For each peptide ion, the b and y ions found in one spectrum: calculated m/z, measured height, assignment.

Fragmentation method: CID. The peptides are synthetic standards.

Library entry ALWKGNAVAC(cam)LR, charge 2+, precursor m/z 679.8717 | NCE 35
288.20 / 1 (y2+)
371.21 / 6 (b3+)
448.23 / 5 (y3+)
494.77 / 25 (y9++)
499.30 / 2 (b4+)
519.27 / 17 (y4+)
536.27 / 2 (b10++)
556.32 / 3 (b5+)
587.81 / 50 (y10++)
618.34 / 13 (y5+)
644.35 / 6 (y11++)
670.37 / 17 (b6+)
689.38 / 9 (y6+)
741.40 / 4 (b7+)
803.42 / 13 (y7+)
840.47 / 4 (b8+)
860.44 / 100 (y8+)
911.51 / 2 (b9+)
988.54 / 16 (y9+)
1071.54 / 1 (b10+)
1174.61 / 4 (y10+)
1184.62 / 3 (b11+)

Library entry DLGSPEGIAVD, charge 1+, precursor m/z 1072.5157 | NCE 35
599.27 / 4 (b6+)
656.29 / 4 (b7+)
700.35 / 39 (y7+)
769.37 / 47 (b8+)
787.38 / 7 (y8+)
840.41 / 31 (b9+)
844.40 / 10 (y9+)
939.48 / 100 (b10+)

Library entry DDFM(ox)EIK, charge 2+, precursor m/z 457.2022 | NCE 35
147.11 / 20 (y1+)
231.06 / 40 (b2+)
260.20 / 15 (y2+)
342.18 / 23 (y5++)
378.13 / 8 (b3+)
389.24 / 17 (y3+)
399.69 / 8 (y6++)
525.16 / 9 (b4+)
536.27 / 39 (y4+)
654.21 / 15 (b5+)
683.34 / 100 (y5+)
767.29 / 34 (b6+)
798.37 / 1 (y6+)

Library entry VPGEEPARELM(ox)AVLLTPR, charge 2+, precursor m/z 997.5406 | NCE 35
741.93 / 5 (y13++)
806.45 / 5 (y14++)
899.48 / 9 (y16++)
948.01 / 3 (y17++)
965.47 / 100 (b9+)

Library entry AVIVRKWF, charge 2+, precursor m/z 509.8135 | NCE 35
166.09 / 1 (y1+)
171.11 / 9 (b2+)
270.19 / 1 (b5++)
284.20 / 9 (b3+)
318.68 / 2 (y4++)
334.23 / 1 (b6++)
352.17 / 16 (y2+)
368.22 / 8 (y5++)
383.27 / 5 (b4+)
424.76 / 100 (y6++)
427.27 / 67 (b7++)
474.29 / 36 (y7++)
480.26 / 52 (y3+)
539.37 / 9 (b5+)
636.36 / 22 (y4+)
667.46 / 50 (b6+)
735.43 / 39 (y5+)
848.51 / 55 (y6+)
853.54 / 3 (b7+)

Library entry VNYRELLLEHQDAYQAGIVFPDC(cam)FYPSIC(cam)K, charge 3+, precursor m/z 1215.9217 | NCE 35
507.26 / 1 (y4+)
533.28 / 1 (b4+)
604.31 / 15 (y5+)
634.34 / 2 (b10++)
643.78 / 2 (y10++)
662.33 / 1 (b5+)
698.37 / 4 (b11++)
717.32 / 2 (y11++)
755.89 / 10 (b12++)
766.85 / 1 (y12++)
767.38 / 5 (y6+)
775.41 / 4 (b6+)
791.40 / 9 (b13++)
823.39 / 1 (y13++)
872.94 / 9 (b14++)
887.42 / 1 (y15++)
888.49 / 8 (b7+)
914.44 / 4 (y7+)
936.97 / 28 (b15++)
951.45 / 3 (y16++)
972.48 / 32 (b16++)
1000.99 / 25 (b17++)
1001.58 / 45 (b8+)
1057.54 / 76 (b18++)
1068.50 / 2 (y18++)
1074.47 / 12 (y8+)
1107.07 / 100 (b19++)
1126.01 / 3 (y19++)
1130.62 / 19 (b9+)
1180.61 / 88 (b20++)
1189.50 / 10 (y9+)
1229.13 / 1 (b21++)
1258.57 / 6 (y21++)
1267.68 / 8 (b10+)
1286.55 / 71 (y10+)
1323.09 / 3 (y22++)
1366.66 / 2 (b23++)
1379.64 / 5 (y23++)
1395.74 / 5 (b11+)
1433.62 / 50 (y11+)
1436.18 / 12 (y24++)
1440.19 / 4 (b24++)
1492.72 / 2 (y25++)
1510.76 / 7 (b12+)
1521.73 / 32 (b25++)
1532.69 / 37 (y12+)
1557.24 / 2 (y26++)
1570.25 / 1 (b26++)
1581.80 / 3 (b13+)
1613.77 / 2 (b27++)
1645.78 / 5 (y13+)
1670.31 / 8 (b28++)
1702.80 / 14 (y14+)
1744.87 / 4 (b14+)
1750.33 / 1 (b29++)
1773.83 / 7 (y15+)
1872.92 / 1 (b15+)
1901.89 / 2 (y16+)
1943.96 / 1 (b16+)

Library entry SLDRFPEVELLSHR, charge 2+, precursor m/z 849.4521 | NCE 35
312.18 / 1 (y2+)
399.21 / 6 (y3+)
423.21 / 1 (b7++)
427.25 / 1 (y7++)
472.25 / 18 (b4+)
512.29 / 6 (y4+)
537.27 / 3 (b9++)
540.30 / 1 (y9++)
613.83 / 7 (y10++)
619.32 / 11 (b5+)
625.38 / 21 (y5+)
650.35 / 4 (b11++)
691.88 / 100 (y11++)
693.87 / 4 (b12++)
716.37 / 6 (b6+)
749.39 / 10 (y12++)
754.42 / 13 (y6+)
762.40 / 6 (b13++)
853.49 / 6 (y7+)
944.48 / 6 (b8+)
982.53 / 4 (y8+)
1073.53 / 21 (b9+)
1079.58 / 39 (y9+)
1186.61 / 4 (b10+)
1226.65 / 20 (y10+)
1299.69 / 10 (b11+)
1382.75 / 6 (y11+)
1386.73 / 7 (b12+)
1497.78 / 3 (y12+)
1523.79 / 24 (b13+)

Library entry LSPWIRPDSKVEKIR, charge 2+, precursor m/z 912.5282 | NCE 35
416.30 / 14 (y3+)
484.26 / 2 (b4+)
536.31 / 4 (y9++)
545.34 / 3 (y4+)
597.34 / 3 (b5+)
614.36 / 2 (y10++)
640.36 / 1 (b11++)
644.41 / 3 (y5+)
670.90 / 3 (y11++)
704.88 / 2 (b12++)
753.44 / 15 (b6+)
763.94 / 1 (y12++)
768.93 / 6 (b13++)
772.50 / 4 (y6+)
812.47 / 12 (y13++)
825.47 / 16 (b14++)
850.49 / 1 (b7+)
855.99 / 2 (y14++)
859.54 / 100 (y7+)
965.52 / 87 (b8+)
974.56 / 1 (y8+)
1052.55 / 2 (b9+)
1071.62 / 30 (y9+)
1180.65 / 2 (b10+)
1279.72 / 2 (b11+)
1408.76 / 16 (b12+)
1536.85 / 3 (b13+)
1623.93 / 1 (y13+)
1649.94 / 7 (b14+)